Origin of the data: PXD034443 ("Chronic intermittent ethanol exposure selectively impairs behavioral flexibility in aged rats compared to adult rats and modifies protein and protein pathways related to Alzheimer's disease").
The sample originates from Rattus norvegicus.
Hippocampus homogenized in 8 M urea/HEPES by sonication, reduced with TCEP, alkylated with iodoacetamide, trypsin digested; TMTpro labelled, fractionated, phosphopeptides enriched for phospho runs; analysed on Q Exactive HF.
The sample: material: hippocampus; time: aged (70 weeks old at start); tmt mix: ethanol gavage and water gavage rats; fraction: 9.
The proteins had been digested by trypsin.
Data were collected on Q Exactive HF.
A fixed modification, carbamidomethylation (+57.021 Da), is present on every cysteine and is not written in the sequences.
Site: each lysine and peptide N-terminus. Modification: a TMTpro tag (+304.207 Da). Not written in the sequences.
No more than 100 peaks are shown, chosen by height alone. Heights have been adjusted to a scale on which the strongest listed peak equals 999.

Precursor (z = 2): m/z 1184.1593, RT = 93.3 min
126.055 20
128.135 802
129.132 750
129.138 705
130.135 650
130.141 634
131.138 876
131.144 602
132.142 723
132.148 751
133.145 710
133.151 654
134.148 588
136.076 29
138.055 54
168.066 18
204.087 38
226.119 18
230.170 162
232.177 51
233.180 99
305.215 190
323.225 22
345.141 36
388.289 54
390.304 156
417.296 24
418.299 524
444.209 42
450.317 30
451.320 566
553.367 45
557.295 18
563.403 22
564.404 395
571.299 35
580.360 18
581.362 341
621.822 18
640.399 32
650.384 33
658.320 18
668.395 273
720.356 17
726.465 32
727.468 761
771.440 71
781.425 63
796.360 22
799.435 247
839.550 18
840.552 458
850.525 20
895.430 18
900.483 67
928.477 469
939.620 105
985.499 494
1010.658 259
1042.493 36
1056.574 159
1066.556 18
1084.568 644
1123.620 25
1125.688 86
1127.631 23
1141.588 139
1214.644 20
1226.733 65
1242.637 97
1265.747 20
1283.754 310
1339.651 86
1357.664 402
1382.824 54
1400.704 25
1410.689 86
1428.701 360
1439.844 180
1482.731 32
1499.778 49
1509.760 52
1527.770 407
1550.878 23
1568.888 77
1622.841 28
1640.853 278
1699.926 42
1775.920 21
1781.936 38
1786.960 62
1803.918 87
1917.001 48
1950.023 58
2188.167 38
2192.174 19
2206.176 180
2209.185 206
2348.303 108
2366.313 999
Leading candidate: LYSMEGVGTDAVIYLK
Assignment confidence: 0.99
Modifications: only the fixed ones; Monoisotopic mass: 2366.3053 Da; Error: -0.5 ppm; Protein match: Protein-serine/threonine kinase (Pdk3, A6IPZ9); Location: 344-359; Protein's organism: Rattus norvegicus; Measured neutral mass: 2366.304 Da; Order not fixed by the main ion series: none
Annotation: 451.320 y(1)+ +K | 564.404 y(2)+ +L | 727.468 y(3)+ +Y | 840.552 y(4)+ +I | 939.620 y(5)+ +V | 1010.658 y(6)+ +A | 1125.688 y(7)+ +D | 1226.733 y(8)+ +T | 1283.754 y(9)+ +G | 1382.824 y(10)+ +V | 1439.844 y(11)+ +G | 1568.888 y(12)+ +E | 1699.926 y(13)+ +M | 1786.960 y(14)+ +S | 1950.023 y(15)+ +Y | 418.299 b(1)+ +L | 581.362 b(2)+ +Y | 668.395 b(3)+ +S | 799.435 b(4)+ +M | 928.477 b(5)+ +E | 985.499 b(6)+ +G | 1084.568 b(7)+ +V | 1141.588 b(8)+ +G | 1242.637 b(9)+ +T | 1357.664 b(10)+ +D | 1428.701 b(11)+ +A | 1527.770 b(12)+ +V | 1640.853 b(13)+ +I | 1803.918 b(14)+ +Y | 1917.001 b(15)+ +L | 1265.747 y(9)-H2O+ | 1550.878 y(12)-H2O+ | 650.384 b(3)-H2O+ | 781.425 b(4)-H2O+ | 1066.556 b(7)-H2O+ | 1339.651 b(10)-H2O+ | 1410.689 b(11)-H2O+ | 1509.760 b(12)-H2O+ | 1622.841 b(13)-H2O+ | 390.304 a(1)+ | 553.367 a(2)+ | 640.399 a(3)+ | 771.440 a(4)+ | 900.483 a(5)+ | 1056.574 a(7)+ | 1214.644 a(9)+ | 1400.704 a(11)+ | 1499.778 a(12)+ | 1775.920 a(14)+ | 345.141 internal GTDA | 136.076 immonium Y | 305.215 cleaved tag | 128.135 tag reporter | 129.132 tag reporter | 129.138 tag reporter | 130.135 tag reporter | 130.141 tag reporter | 131.138 tag reporter | 131.144 tag reporter | 132.142 tag reporter | 132.148 tag reporter | 133.145 tag reporter | 133.151 tag reporter | 134.148 tag reporter